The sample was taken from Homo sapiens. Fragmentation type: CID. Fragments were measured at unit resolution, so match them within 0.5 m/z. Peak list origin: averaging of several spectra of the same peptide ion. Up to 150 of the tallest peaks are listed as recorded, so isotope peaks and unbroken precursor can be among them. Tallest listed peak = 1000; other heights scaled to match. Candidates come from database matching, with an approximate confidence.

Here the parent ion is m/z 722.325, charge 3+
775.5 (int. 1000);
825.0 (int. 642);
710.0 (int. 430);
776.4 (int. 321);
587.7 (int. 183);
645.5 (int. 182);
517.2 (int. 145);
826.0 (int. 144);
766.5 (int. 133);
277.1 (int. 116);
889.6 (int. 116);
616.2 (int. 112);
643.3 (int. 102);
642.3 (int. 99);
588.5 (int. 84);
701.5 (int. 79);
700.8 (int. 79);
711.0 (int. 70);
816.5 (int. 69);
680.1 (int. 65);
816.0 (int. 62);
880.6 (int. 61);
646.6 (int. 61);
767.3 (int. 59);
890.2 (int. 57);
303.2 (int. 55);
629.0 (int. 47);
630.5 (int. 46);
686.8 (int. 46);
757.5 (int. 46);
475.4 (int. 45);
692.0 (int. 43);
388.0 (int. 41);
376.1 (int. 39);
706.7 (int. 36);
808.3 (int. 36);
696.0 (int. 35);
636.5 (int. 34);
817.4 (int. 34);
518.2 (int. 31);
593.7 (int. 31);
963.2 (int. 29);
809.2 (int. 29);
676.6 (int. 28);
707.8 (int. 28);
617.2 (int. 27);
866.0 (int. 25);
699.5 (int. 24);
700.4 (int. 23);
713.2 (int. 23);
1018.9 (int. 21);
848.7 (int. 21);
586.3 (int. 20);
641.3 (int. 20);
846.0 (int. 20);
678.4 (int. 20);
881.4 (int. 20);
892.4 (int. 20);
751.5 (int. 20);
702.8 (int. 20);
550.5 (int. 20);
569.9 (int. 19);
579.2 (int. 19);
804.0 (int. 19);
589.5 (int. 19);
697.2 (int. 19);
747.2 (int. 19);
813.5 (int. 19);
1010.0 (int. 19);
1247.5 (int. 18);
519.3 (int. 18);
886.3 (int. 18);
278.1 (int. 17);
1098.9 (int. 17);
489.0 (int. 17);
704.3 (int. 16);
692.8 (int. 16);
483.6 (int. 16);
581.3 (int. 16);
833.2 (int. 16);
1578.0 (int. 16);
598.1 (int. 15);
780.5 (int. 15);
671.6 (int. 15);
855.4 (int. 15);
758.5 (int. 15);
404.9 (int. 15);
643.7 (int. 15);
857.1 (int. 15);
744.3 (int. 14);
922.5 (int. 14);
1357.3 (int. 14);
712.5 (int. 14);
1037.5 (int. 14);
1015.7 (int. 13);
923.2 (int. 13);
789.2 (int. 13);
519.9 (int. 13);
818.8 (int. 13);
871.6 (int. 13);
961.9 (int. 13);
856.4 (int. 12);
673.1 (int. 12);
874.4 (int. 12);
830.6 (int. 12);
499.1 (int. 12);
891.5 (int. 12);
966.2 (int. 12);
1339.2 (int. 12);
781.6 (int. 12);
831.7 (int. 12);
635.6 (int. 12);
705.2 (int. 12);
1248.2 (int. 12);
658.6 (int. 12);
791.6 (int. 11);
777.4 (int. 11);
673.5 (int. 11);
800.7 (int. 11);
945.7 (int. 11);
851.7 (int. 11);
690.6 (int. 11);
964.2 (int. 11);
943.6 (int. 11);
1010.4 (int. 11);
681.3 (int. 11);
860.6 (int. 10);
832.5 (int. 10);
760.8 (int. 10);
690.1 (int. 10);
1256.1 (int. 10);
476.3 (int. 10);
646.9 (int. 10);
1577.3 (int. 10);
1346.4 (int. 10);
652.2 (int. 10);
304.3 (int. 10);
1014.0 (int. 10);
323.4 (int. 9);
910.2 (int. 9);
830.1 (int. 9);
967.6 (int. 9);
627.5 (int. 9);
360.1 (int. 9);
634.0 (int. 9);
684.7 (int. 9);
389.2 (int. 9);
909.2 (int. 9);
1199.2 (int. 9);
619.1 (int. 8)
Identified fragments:
- y2, 303.2
- y4, 475.4
- y7, 808.3
- y13^2+, 710.0
- y14^2+, 775.5
- y15^2+, 825.0
- y16^2+, 889.6
- y17^2+, 963.2
- y17^3+, 642.3
- b4, 517.2
- b5, 616.2
- b11^2+, 629.0
- b15^2+, 846.0
- y14-18^2+, 766.5
- y15-18^2+, 816.0
- y16-18^2+, 880.6
- y11^2+ or y16-18^3+, 587.7
- y6 or y12^2+, 645.5
- y4 isotope, 476.3
- b4 isotope, 518.2
- b5 isotope, 617.2
Peptide matches:
- Q(pyro)EFEVMEDHAGTYGLGDRK [near certain]
Mods: cyclisation to pyroglutamate on Q1; Calculated mass: 2163.9531 Da; Bonds covered: 9 of 18; Protein: Microtubule-associated protein tau (MAPT, P10636); Position in protein: 6-24; Order taken from the database: Q1-E2, E7-G11, Y13-L15, G16-D17, R18-K19